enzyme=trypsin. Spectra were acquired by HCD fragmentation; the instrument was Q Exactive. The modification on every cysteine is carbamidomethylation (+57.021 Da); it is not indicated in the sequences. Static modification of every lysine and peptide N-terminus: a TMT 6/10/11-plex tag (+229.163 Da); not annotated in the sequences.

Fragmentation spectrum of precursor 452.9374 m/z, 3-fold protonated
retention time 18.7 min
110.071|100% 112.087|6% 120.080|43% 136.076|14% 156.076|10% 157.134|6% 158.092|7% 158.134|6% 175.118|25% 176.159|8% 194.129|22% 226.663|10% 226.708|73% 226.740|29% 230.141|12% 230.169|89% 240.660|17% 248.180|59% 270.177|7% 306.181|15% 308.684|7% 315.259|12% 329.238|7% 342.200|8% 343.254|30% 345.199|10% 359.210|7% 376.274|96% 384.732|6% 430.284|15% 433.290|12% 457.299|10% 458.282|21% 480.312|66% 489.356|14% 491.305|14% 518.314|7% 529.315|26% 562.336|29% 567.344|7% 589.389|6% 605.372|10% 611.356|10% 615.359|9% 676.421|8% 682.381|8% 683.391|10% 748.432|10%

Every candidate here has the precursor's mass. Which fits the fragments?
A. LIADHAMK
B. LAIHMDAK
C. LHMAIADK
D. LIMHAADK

Choice C, LHMAIADK. Counting the matched b and y ions gives 2 for A, 3 for B, 9 for C and 4 for D.

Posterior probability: 99%
What each peak is: 110.071 H immonium | 230.169 cleaved tag | 240.660 b2++ | 306.181 b3++ | 315.259 a1 | 343.254 b1 | 376.274 y1 | 480.312 b2 | 491.305 y2 | 562.336 y3 | 611.356 b3 | 682.381 b4